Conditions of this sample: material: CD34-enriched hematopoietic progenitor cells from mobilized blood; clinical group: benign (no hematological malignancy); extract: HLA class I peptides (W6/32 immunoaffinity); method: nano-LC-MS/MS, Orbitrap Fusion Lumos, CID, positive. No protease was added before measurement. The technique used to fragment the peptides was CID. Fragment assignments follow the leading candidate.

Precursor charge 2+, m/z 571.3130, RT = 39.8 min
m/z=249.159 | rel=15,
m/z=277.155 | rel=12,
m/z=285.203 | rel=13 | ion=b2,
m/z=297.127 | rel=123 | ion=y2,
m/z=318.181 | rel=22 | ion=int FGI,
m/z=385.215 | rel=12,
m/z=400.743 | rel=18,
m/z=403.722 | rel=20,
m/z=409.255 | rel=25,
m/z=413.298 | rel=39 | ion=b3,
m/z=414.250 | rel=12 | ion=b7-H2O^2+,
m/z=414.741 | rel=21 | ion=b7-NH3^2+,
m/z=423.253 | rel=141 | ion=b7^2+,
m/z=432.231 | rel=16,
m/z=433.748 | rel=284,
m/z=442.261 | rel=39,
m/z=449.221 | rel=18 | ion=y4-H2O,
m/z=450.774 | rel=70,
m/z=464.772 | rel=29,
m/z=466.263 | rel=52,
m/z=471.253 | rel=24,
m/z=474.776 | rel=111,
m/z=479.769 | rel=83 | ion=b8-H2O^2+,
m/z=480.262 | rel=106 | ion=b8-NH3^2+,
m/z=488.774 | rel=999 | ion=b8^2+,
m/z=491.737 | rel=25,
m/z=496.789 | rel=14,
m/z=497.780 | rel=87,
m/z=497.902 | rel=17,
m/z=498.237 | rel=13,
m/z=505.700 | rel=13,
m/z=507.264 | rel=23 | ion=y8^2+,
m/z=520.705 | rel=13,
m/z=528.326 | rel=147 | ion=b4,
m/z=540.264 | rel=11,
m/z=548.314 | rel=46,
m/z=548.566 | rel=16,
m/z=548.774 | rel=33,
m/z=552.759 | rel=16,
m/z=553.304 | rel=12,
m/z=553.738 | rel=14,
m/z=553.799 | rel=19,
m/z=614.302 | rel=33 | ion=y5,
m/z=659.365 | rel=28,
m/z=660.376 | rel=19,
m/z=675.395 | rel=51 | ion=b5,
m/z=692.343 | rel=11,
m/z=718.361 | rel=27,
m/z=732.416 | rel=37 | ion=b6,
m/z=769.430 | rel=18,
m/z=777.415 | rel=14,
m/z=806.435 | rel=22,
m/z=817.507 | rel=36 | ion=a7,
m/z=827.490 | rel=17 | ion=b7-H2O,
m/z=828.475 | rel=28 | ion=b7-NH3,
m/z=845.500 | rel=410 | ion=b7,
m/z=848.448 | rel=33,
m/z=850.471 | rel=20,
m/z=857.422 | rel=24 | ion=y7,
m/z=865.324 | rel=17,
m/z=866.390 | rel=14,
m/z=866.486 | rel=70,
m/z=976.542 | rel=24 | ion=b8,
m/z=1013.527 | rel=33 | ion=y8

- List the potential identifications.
  KRKDFGIMF
Est. probability: 0.99